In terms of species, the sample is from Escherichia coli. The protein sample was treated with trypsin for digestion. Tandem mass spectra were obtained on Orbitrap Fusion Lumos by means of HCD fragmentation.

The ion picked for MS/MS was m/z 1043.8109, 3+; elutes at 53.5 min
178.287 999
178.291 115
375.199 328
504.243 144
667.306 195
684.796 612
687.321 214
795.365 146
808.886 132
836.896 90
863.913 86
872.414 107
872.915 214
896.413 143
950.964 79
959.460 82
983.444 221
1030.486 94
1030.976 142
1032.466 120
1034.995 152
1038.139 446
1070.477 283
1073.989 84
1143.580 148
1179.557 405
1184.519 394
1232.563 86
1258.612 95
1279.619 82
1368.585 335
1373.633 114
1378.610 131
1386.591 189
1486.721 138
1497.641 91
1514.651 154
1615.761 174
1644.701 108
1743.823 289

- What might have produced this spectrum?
  FGSSISGSHVAIDDIEGAW[Oxidation]NSSTQYEGGNK
Certainty: highly likely

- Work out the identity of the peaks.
  684.796: y12-H2O++ | 1038.139: p-NH3+++ | 1184.519: y11 | 1368.585: y12-H2O | 375.199: y4 | 1743.823: b18 | 1070.477: y10 | 983.444: y9 | 872.915: b18++ iso1 | 687.321: b14++ | 667.306: y6 | 1386.591: y12 | 1615.761: b16 | 1514.651: y14 | 1143.580: b12 | 795.365: y7 | 504.243: y5 | 896.413: y8 | 1486.721: b15 | 1373.633: b14 | 872.414: b18++ | 1258.612: b13 | 836.896: b17++ | 1073.989: b21++ | 959.460: b10

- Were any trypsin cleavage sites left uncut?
  No.

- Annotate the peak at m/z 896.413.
  The peak at m/z 896.413 is y8: the last 8 residues (TQYEGGNK), charge 1+.

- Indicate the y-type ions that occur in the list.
  y4, y5, y6, y7, y8, y9, y10, y11, y12 and y14.